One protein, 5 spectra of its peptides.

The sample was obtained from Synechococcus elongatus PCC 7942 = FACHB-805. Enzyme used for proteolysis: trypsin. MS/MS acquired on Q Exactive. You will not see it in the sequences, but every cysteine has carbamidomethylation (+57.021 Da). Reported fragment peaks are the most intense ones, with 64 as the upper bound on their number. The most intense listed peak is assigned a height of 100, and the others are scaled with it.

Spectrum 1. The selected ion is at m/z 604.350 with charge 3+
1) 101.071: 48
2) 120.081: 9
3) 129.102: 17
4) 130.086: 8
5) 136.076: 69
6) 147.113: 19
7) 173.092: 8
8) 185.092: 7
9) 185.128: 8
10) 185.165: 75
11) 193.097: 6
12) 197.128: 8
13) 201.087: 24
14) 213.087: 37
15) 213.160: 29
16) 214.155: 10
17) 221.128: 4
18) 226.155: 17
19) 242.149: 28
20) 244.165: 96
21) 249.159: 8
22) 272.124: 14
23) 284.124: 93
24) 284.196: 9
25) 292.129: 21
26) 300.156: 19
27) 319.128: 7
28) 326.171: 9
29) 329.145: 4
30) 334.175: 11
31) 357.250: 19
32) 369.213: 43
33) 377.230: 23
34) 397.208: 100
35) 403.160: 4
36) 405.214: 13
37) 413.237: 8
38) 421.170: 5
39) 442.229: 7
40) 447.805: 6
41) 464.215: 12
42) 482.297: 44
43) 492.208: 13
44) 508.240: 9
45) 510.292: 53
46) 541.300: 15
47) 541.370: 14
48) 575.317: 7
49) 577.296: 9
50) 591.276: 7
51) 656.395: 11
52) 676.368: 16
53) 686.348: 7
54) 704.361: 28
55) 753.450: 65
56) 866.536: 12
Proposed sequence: LVAEAGYIQLPDALLPK (prob. 99%)
Identified fragments: int. LPDA = 397.208; y2 = 244.165; int. PDA = 284.124; a2 = 185.165; immonium Y = 136.076; y7 = 753.450; int. PDALL = 510.292; immonium Q = 101.071; b2 = 213.160; b7 = 704.361; y7 2+ = 377.230; int. AGY = 292.129; y1 = 147.113; y3 = 357.250; int. VAE = 300.156; y2-H2O = 226.155; y1-H2O = 129.102; a7 = 676.368; b6 = 541.300; int. AEA = 272.124; y5 = 541.370; int. YIQ = 405.214; y8 = 866.536; int. GYI = 334.175; y6 = 656.395; b3 = 284.196; int. LPD = 326.171; b4 = 413.237; y1-NH3 = 130.086; b7-H2O = 686.348; int. EAGY = 421.170; int. AEAG = 329.145

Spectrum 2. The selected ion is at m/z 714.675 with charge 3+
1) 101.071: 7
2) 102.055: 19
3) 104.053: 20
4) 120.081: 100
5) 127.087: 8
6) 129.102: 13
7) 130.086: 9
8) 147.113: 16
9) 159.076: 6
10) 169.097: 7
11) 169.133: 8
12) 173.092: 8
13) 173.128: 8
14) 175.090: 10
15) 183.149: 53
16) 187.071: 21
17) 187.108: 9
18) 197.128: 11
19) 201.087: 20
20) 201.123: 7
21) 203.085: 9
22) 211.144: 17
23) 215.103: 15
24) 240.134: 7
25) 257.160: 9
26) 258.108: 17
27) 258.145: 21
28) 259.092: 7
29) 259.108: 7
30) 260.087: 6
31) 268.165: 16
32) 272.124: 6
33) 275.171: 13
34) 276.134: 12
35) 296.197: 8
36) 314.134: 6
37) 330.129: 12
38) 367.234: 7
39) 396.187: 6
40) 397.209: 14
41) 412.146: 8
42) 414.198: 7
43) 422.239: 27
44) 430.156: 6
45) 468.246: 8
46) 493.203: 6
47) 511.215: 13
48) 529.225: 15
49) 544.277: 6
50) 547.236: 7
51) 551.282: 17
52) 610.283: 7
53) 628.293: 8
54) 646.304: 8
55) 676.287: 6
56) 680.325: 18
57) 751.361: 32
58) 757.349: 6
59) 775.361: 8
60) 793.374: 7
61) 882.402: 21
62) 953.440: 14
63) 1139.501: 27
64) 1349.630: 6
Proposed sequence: VDGSSTVFPIGEAMAEEFQK (prob. 99%)
Identified fragments: immonium F = 120.081; int. PI-CO = 183.149; y6 = 751.361; y3 = 422.239; y10 = 1139.501; int. GE = 187.071; y7 = 882.402; y2-NH3 = 258.145; immonium M = 104.053; int. EA = 201.087; immonium E = 102.055; y5 = 680.325; y4 = 551.282; int. PI = 211.144; int. GEA = 258.108; int. PIG = 268.165; y1 = 147.113; b2 = 215.103; b6-H2O = 529.225; int. PIGE = 397.209; y8 = 953.440; y1-H2O = 129.102; y2 = 275.171; int. AEE = 330.129; int. FQ = 276.134; int. AM-CO = 175.090; y1-NH3 = 130.086; y2-H2O = 257.160; a2 = 187.108; int. AM = 203.085; b7 = 646.304; b8-H2O = 775.361; b7-H2O = 628.293; int. TV-CO = 173.128; int. PIGEA = 468.246; int. EA-CO = 173.092; int. TV = 201.123; b6 = 547.236; b8 = 793.374; int. EE = 259.092; immonium Q = 101.071; int. DGS = 260.087; int. GE-CO = 159.076; y12 = 1349.630; b3 = 272.124

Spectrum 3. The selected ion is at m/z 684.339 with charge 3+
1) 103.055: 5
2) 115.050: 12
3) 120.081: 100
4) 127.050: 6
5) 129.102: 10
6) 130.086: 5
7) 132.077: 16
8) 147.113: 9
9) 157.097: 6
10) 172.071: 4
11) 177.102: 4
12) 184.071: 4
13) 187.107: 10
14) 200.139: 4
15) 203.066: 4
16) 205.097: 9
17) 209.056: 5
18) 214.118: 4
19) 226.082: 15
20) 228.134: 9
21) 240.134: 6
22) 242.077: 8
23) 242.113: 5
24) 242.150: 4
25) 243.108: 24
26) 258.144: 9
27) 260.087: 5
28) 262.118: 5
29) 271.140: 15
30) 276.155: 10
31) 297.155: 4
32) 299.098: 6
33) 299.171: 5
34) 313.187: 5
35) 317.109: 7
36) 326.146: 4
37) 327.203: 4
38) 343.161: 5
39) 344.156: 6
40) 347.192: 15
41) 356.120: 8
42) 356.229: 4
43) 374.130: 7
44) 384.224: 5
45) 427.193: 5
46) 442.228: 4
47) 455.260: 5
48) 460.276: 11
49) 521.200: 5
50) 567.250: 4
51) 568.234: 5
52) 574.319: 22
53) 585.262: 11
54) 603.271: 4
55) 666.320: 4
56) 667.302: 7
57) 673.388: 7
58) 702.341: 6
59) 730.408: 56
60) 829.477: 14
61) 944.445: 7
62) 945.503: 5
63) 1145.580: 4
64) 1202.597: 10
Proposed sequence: NQTTGTVFGGGSDVGVNLAEK (prob. 99%)
Identified fragments: immonium F = 120.081; y7 = 730.408; b2 = 243.108; y5 = 574.319; b2-NH3 = 226.082; y3 = 347.192; int. GVN = 271.140; y8 = 829.477; int. GG = 115.050; y4 = 460.276; b6-H2O = 585.262; y1-H2O = 129.102; y13 = 1202.597; y2 = 276.155; y2-H2O = 258.144; int. FG = 205.097; y1 = 147.113; int. NL = 228.134; int. GSD-H2O = 242.077; y6 = 673.388; int. GGSD = 317.109; b7 = 702.341; int. VG = 157.097; b3 = 344.156; int. GVNL = 384.224; int. NLA = 299.171; y1-NH3 = 130.086; b4-H2O = 427.193; int. FGG = 262.118; int. GSD = 260.087; int. VN = 214.118; int. VNL = 327.203; int. GGG = 172.071; y12 = 1145.580; b3-H2O = 326.146; int. NL-CO = 200.139; int. FG-CO = 177.102; int. SD = 203.066; b6 = 603.271

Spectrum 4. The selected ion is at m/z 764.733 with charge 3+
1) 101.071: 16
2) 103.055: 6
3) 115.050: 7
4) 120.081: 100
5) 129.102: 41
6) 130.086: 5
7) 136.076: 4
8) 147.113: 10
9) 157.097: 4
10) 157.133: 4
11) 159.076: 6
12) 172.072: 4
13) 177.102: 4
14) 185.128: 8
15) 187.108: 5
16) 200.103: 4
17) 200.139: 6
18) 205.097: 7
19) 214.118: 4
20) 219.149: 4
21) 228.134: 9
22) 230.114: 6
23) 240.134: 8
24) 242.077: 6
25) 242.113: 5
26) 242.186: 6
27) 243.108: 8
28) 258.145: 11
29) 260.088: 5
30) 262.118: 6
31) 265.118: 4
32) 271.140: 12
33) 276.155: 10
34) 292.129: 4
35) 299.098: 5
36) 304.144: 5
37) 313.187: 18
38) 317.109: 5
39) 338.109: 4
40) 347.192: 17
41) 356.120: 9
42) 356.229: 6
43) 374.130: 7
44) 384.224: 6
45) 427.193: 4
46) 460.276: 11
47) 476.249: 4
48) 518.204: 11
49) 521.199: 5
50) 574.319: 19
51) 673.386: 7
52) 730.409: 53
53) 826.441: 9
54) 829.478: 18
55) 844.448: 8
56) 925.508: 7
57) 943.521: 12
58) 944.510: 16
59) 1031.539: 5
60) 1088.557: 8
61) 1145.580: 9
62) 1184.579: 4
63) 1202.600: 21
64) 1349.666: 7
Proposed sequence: LKNQTTGTVFGGGSDVGVNLAEK (prob. 99%)
Identified fragments: immonium F = 120.081; y7 = 730.409; y1-H2O = 129.102; y13 = 1202.600; y5 = 574.319; y8 = 829.478; y3 = 347.192; immonium Q = 101.071; y9 = 944.510; b9 = 943.521; int. GVN = 271.140; y2-H2O = 258.145; y4 = 460.276; y1 = 147.113; y2 = 276.155; b8-H2O = 826.441; int. NL = 228.134; y12 = 1145.580; b8 = 844.448; int. NQ = 243.108; int. LA = 185.128; y11 = 1088.557; b9-H2O = 925.508; int. FG = 205.097; y6 = 673.386; y14 = 1349.666; int. GG = 115.050; int. GVNL = 384.224; b3 = 356.229; int. GSD-H2O = 242.077; int. NL-CO = 200.139; int. QT = 230.114; int. TG = 159.076; b2 = 242.186; int. FGG = 262.118; y1-NH3 = 130.086; int. GGSD = 317.109; y10 = 1031.539; int. GSD = 260.088; int. VG = 157.097; int. GGG = 172.072; int. VN = 214.118; int. FG-CO = 177.102; int. LA-CO = 157.133; y13-H2O = 1184.579

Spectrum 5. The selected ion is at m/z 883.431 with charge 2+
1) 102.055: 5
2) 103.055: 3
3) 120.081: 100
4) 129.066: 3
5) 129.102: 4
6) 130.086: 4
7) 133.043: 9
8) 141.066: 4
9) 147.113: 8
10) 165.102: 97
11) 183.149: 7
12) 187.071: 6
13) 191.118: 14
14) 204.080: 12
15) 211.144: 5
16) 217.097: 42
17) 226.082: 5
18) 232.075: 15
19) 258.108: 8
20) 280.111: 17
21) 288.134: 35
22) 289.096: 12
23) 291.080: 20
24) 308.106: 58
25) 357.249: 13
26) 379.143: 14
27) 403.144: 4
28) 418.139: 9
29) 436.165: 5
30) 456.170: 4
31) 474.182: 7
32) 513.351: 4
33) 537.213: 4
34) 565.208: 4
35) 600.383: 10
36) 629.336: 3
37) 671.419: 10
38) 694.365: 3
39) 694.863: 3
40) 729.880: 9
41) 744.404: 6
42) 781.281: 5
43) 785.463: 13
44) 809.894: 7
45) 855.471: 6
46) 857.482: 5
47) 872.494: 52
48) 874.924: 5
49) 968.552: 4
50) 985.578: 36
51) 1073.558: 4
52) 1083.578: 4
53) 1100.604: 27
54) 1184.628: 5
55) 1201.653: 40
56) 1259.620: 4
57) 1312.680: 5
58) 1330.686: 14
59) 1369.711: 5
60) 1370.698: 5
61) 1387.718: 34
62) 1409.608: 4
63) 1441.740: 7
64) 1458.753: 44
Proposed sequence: FCAGETDISNASRPIK (prob. 99%)
Identified fragments: immonium F = 120.081; b2 = 308.106; y8 = 872.494; y14 = 1458.753; y11 = 1201.653; y9 = 985.578; y13 = 1387.718; y10 = 1100.604; a2 = 280.111; int. CA = 232.075; y12 = 1330.686; b3 = 379.143; y3 = 357.249; y7 = 785.463; int. CAG = 289.096; int. CA-CO = 204.080; y6 = 671.419; y5 = 600.383; y14 2+ = 729.880; int. CAGE = 418.139; immonium C(cam) = 133.043; int. AGE = 258.108; y1 = 147.113; y14-NH3 = 1441.740; int. PI-CO = 183.149; y15 2+ = 809.894; int. GE = 187.071; y8-NH3 = 855.471; y11-NH3 = 1184.628; int. PI = 211.144; y13-NH3 = 1370.698; b7 = 781.281; b4 = 436.165; y13-H2O = 1369.711; p-NH3 2+ = 874.924; immonium E = 102.055; y12-H2O = 1312.680; y1-NH3 = 130.086; b13 = 1409.608; y4 = 513.351; y9-NH3 = 968.552; b5 = 565.208; y10-NH3 = 1083.578; int. GETD = 403.144; y1-H2O = 129.102; a5 = 537.213; y13 2+ 13C = 694.863; int. AG = 129.066; y13 2+ = 694.365

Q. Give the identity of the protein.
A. Phosphate-binding protein (Synpcc7942_2444, Q31KE5).

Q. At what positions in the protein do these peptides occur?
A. VDGSSTVFPIGEAMAEEFQK (43-62), FCAGETDISNASRPIK (83-98), LVAEAGYIQLPDALLPK (293-309), LKNQTTGTVFGGGSDVGVNLAEK (314-336), NQTTGTVFGGGSDVGVNLAEK (316-336).

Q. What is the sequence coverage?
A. The peptides cover 76 of the 337 residues, i.e. 23%.